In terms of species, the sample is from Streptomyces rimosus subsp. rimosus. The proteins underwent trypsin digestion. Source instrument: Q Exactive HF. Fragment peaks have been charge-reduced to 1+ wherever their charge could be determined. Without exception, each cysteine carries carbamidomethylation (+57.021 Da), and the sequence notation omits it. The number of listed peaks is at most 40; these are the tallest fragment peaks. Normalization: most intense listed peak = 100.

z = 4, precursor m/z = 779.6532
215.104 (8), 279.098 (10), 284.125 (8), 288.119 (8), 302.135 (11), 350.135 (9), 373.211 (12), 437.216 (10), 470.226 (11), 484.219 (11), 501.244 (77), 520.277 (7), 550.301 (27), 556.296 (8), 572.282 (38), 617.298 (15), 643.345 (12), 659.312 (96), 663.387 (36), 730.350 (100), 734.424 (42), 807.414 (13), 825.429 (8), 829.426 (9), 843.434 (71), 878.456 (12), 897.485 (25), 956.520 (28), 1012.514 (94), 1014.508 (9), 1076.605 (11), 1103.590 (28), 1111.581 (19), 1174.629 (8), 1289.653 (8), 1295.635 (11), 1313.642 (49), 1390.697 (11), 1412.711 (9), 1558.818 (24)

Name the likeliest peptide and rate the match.
1. LAHDIIAYDVSDVLSITDAFLLASAPNDR [99%]

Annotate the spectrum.
501.244 → y4
572.282 → y5
659.312 → y6
730.350 → y7
843.434 → y8
956.520 → y9
1103.590 → y10
1174.629 → y11
1289.653 → y12
1390.697 → y13
437.216 → b4
550.301 → b5
663.387 → b6
734.424 → b7
897.485 → b8
1012.514 → b9
1111.581 → b10
556.296 → b10^2
1313.642 → b12
1412.711 → b13
484.219 → y4-NH3
825.429 → y8-H2O
1295.635 → b12-H2O
215.104 → DV internal
279.098 → YD internal
284.125 → DVS-H2O internal
288.119 → TDA internal
302.135 → DVS internal
350.135 → AYD internal

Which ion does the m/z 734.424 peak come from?
m/z 734.424 = b7; the first 7 residues (LAHDIIA), charge 1+.

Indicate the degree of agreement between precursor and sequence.
Compared with the calculated m/z (779.6541), the error amounts to -1.2 ppm.

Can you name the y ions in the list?
y4, y5, y6, y7, y8, y9, y10, y11, y12 and y13.